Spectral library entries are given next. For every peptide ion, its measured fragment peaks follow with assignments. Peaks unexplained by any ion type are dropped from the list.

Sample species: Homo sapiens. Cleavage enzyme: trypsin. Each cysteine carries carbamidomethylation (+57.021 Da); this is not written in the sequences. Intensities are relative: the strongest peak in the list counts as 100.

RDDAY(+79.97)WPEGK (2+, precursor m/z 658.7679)
Mz = 387.170; height = 19; annotation = b3
Mz = 412.217; height = 21; annotation = y4-H2O
Mz = 430.224; height = 100; annotation = y4
Mz = 441.170; height = 10; annotation = b4-NH3
Mz = 616.303; height = 10; annotation = y5
Mz = 649.759; height = 19; annotation = precursor-H2O^2
Mz = 650.252; height = 16; annotation = precursor-NH3^2
Mz = 701.236; height = 14; annotation = b5
Mz = 859.315; height = 8; annotation = a6
Mz = 859.338; height = 12; annotation = y6
Mz = 887.316; height = 6; annotation = b6
Mz = 1027.389; height = 8; annotation = y8-H2O
Mz = 1113.392; height = 24; annotation = b8
Mz = 1160.449; height = 8; annotation = y9
Mz = 1170.415; height = 13; annotation = b9
Reliability: 99%

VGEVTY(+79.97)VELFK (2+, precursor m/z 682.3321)
Mz = 286.137; height = 39; annotation = b3
Mz = 294.178; height = 5; annotation = y2
Mz = 367.198; height = 3; annotation = b4-H2O
Mz = 407.264; height = 11; annotation = y3
Mz = 490.233; height = 7; annotation = y7^2
Mz = 536.310; height = 19; annotation = y4
Mz = 539.761; height = 10; annotation = y8^2
Mz = 573.198; height = 8; annotation = int(EVTY(+79.97))
Mz = 604.284; height = 10; annotation = y9^2
Mz = 623.789; height = 4; annotation = y10-H2O^2
Mz = 624.285; height = 8; annotation = y10-NH3^2
Mz = 624.295; height = 4; annotation = y10-H2O^2+i
Mz = 632.797; height = 11; annotation = y10^2
Mz = 635.372; height = 20; annotation = y5
Mz = 673.337; height = 4; annotation = precursor-H2O^2
Mz = 673.813; height = 5; annotation = precursor-NH3^2
Mz = 673.842; height = 4; annotation = precursor-H2O^2+i
Mz = 711.269; height = 4; annotation = b6-H2O
Mz = 729.287; height = 4; annotation = b6
Mz = 860.388; height = 6; annotation = y6-H2O
Mz = 878.406; height = 28; annotation = y6
Mz = 939.389; height = 7; annotation = b8-H2O
Mz = 961.444; height = 4; annotation = y7-H2O
Mz = 979.456; height = 100; annotation = y7
Mz = 1078.519; height = 17; annotation = y8
Mz = 1207.569; height = 7; annotation = y9
Mz = 1264.592; height = 11; annotation = y10
Reliability: 99%

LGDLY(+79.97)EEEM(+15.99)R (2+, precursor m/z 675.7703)
Mz = 286.138; height = 14; annotation = b3
Mz = 451.197; height = 7; annotation = y3
Mz = 472.149; height = 5; annotation = int(DLY(+79.97))
Mz = 516.241; height = 8; annotation = y4-CH4SO
Mz = 524.190; height = 8; annotation = y7-H2O^2
Mz = 529.169; height = 8; annotation = int(GDLY(+79.97))
Mz = 533.202; height = 39; annotation = y7^2
Mz = 580.237; height = 27; annotation = y4
Mz = 581.706; height = 5; annotation = y8-H2O^2
Mz = 590.713; height = 35; annotation = y8^2
Mz = 619.223; height = 17; annotation = y9^2
Mz = 619.725; height = 20; annotation = y9^2+i
Mz = 642.251; height = 27; annotation = b5
Mz = 645.284; height = 19; annotation = y5-CH4SO
Mz = 666.761; height = 16; annotation = precursor-H2O^2
Mz = 667.262; height = 19; annotation = precursor-NH3^2
Mz = 709.282; height = 64; annotation = y5
Mz = 753.281; height = 5; annotation = b6-H2O
Mz = 888.312; height = 15; annotation = y6-CH4SO
Mz = 952.313; height = 100; annotation = y6
Mz = 1029.392; height = 9; annotation = b8
Mz = 1065.393; height = 15; annotation = y7
Mz = 1116.416; height = 4; annotation = y8-CH4SO
Mz = 1173.440; height = 12; annotation = y9-CH4SO
Mz = 1219.436; height = 6; annotation = y9-H2O
Mz = 1237.443; height = 30; annotation = y9
Reliability: 99%